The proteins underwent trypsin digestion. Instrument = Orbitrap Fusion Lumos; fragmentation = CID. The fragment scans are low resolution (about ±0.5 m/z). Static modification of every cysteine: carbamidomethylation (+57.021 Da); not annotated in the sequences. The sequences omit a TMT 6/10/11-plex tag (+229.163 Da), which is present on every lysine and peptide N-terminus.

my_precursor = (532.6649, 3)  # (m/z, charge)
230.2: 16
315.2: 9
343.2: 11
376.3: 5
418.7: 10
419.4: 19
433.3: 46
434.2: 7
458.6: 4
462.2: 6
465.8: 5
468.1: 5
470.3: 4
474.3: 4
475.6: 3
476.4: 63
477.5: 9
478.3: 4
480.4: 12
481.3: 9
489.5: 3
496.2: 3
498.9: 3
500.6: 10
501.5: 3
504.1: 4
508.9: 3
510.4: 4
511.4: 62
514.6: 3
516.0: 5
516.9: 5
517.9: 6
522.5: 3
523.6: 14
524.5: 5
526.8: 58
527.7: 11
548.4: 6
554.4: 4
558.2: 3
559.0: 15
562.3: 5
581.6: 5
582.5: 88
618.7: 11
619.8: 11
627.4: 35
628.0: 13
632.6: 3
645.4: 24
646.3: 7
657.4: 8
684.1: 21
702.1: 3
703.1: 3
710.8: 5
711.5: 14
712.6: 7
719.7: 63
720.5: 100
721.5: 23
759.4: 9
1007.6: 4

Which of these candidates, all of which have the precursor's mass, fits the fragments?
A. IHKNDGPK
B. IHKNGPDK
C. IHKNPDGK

IHKNPDGK (C).

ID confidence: 99%
Annotated peaks: 582.5 (b6^2), 476.4 (b4^2), 526.8 (precursor-H2O^3), 433.3 (y2), 627.4 (y7^2), 645.4 (y4), 419.4 (b3^2), 559.0 (y6^2), 480.4 (b2), 343.2 (b1), 418.7 (y7^3), 315.2 (a1), 759.4 (y5), 434.2 (y2 iso1), 646.3 (y4 iso1), 548.4 (y3), 462.2 (b2-H2O), 376.3 (y1)